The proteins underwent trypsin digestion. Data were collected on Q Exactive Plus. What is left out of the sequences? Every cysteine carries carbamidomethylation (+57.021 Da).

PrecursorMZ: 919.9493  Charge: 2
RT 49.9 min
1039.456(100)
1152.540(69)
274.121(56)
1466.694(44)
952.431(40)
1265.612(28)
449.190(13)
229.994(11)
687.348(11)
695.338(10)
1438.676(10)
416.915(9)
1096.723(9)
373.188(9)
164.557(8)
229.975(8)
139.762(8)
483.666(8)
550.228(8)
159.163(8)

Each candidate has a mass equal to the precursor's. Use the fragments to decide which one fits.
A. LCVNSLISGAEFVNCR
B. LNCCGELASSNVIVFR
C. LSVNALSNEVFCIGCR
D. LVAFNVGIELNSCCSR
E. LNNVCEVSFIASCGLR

Option A, LCVNSLISGAEFVNCR. Series b and y, matched ions: 9 for A, 0 for B, 0 for C, 0 for D and 0 for E.

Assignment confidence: confident
What each peak is:
y3 +NCR: 449.190
y8: 952.431
y9 +S: 1039.456
y10 +I: 1152.540
y11 +L: 1265.612
y13 +NS: 1466.694
b2 +LC: 274.121
b3 +V: 373.188
b6 +NSL: 687.348